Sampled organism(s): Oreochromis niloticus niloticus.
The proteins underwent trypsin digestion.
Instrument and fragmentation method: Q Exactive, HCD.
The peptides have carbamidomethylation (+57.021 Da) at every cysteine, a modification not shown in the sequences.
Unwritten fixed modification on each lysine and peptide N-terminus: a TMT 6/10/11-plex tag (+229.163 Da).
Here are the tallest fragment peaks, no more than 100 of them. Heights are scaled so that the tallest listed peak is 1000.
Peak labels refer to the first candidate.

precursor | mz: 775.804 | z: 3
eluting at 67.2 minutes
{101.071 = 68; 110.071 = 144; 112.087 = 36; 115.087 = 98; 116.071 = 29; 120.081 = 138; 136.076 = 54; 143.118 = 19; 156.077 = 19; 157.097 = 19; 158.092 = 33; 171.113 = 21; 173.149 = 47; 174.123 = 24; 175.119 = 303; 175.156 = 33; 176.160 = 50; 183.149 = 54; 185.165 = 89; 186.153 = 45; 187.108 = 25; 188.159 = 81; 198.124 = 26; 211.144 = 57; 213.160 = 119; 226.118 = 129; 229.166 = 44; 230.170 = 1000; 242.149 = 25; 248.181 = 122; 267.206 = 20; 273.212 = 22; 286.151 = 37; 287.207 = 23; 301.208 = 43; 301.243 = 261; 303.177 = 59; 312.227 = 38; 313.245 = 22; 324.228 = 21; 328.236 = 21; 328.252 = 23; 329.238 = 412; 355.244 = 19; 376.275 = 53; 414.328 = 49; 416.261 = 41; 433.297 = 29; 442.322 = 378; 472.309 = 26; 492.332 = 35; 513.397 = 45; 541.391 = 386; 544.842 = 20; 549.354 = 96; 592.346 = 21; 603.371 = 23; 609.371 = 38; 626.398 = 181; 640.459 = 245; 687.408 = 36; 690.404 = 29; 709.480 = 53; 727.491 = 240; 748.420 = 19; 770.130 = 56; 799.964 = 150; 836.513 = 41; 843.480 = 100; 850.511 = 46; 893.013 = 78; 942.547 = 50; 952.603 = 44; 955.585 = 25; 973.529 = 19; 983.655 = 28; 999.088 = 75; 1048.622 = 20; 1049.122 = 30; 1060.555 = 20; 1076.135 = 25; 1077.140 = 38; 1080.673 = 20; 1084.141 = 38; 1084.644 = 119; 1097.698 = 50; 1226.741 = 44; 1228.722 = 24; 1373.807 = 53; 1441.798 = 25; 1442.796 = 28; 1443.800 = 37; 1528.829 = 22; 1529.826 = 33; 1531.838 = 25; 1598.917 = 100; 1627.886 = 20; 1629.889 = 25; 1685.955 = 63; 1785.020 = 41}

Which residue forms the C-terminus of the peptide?
That is arginine (R).

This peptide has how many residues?
It has 16 residues.

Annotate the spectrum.
y1	175.119
y2	303.177
y3	416.261
y5	626.398
y6	983.655
y6++	492.332
y7	1097.698
y7++	549.354
y8	1226.741
y9	1373.807
y9++	687.408
y11	1598.917
y11++	799.964
y12	1685.955
y12++	843.480
y13	1785.020
y13++	893.013
y14++	942.547
y15++	999.088
b1	329.238
b2	442.322
b3	541.391
b4	640.459
b5	727.491
b7	952.603
b9	1228.722
b11++	850.511
b13++	955.585
y1-NH3	158.092
y2-NH3	286.151
y5-NH3	609.371
y7-NH3	1080.673
b5-H2O	709.480
a1	301.243
a2	414.328
a3	513.397
precursor-NH3+++	770.130
internal-PL-CO	183.149
internal-LV-CO	185.165
internal-VS	187.108
internal-PQ-CO	198.124
internal-PL	211.144
internal-LV	213.160
internal-PQ	226.118
internal-LQ	242.149
internal-LVV	312.227
internal-PLL	324.228
internal-NK	472.309
internal-FENK	748.420
internal-PQFENK	973.529
Q immonium	101.071
R-NH3 immonium	112.087
F immonium	120.081
intact tag	230.170

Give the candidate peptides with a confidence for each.
VLVVSPQFENKPLLQR
Match confidence: very strong, 99%
Next best: nothing close

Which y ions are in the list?
y1, y2, y3, y5, y6, y7, y8, y9, y11, y12, y13, y14 and y15.